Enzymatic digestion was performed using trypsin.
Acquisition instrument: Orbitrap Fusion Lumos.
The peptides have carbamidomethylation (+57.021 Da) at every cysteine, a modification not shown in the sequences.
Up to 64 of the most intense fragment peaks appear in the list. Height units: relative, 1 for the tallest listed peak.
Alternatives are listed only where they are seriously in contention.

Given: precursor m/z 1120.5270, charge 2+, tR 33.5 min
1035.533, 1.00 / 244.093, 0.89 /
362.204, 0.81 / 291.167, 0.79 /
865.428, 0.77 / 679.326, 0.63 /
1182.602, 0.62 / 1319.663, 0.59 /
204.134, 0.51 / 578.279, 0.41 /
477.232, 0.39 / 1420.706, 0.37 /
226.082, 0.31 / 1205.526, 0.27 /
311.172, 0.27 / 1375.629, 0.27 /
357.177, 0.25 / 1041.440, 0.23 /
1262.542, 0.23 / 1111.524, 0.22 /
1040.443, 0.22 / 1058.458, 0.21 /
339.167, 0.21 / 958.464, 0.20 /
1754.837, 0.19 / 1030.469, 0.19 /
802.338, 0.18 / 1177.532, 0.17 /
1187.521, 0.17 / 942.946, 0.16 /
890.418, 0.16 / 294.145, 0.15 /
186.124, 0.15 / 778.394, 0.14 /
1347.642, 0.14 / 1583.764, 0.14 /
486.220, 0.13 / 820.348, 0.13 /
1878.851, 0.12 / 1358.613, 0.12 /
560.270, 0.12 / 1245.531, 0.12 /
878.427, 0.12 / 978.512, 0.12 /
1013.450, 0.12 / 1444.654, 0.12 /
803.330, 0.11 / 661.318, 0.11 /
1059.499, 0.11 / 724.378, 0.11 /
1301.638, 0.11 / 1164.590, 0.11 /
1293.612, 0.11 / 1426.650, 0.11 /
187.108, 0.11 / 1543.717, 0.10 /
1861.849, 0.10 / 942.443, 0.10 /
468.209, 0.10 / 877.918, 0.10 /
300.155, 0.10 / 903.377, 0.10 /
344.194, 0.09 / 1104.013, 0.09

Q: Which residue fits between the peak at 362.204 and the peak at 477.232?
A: Observed difference: 115.028. Matching residue: aspartate (D). Residue mass: 115.027.

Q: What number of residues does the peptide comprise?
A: Residue count: 21.

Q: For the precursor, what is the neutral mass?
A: 2239.039 Da = 2 × (m/z − 1.00728).

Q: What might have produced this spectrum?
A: ENIEGNYTHFGISVTTDASGK
Certainty: 0.99

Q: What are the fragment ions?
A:
y2-18: 186.124
y2-17: 187.108
y2: 204.134
b2-18: 226.082
b2: 244.093
y3: 291.167
int. IEG: 300.155
b3-18: 339.167
y4-18: 344.194
b3: 357.177
y4: 362.204
b4-18: 468.209
y5: 477.232
b4: 486.220
y6-18: 560.270
y6: 578.279
y7-18: 661.318
y7: 679.326
y8: 778.394
b7-18: 802.338
b7: 820.348
y9: 865.428
y17^2: 877.918
y17^2+i: 878.427
b8-18: 903.377
y18^2: 942.443
y18^2+i: 942.946
y10: 978.512
y11: 1035.533
b9-18: 1040.443
b9-18+i: 1041.440
b9: 1058.458
precursor-18^2: 1111.524
y12-18: 1164.590
a10: 1177.532
y12: 1182.602
b10-18: 1187.521
b10: 1205.526
b11: 1262.542
y13-18: 1301.638
y13: 1319.663
a12: 1347.642
b12-17: 1358.613
b12: 1375.629
y14: 1420.706
b13-18: 1444.654
b14-18: 1543.717
y15: 1583.764
y17: 1754.837
b17: 1878.851

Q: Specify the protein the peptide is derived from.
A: Allergen V5/Tpx-1 family protein (Fjoh_4541, A5FB75), residues 120 to 140.

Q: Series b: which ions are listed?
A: b2, b3, b4, b7, b9, b10, b11, b12 and b17.

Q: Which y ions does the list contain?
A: y2, y3, y4, y5, y6, y7, y8, y9, y10, y11, y12, y13, y14, y15, y17 and y18.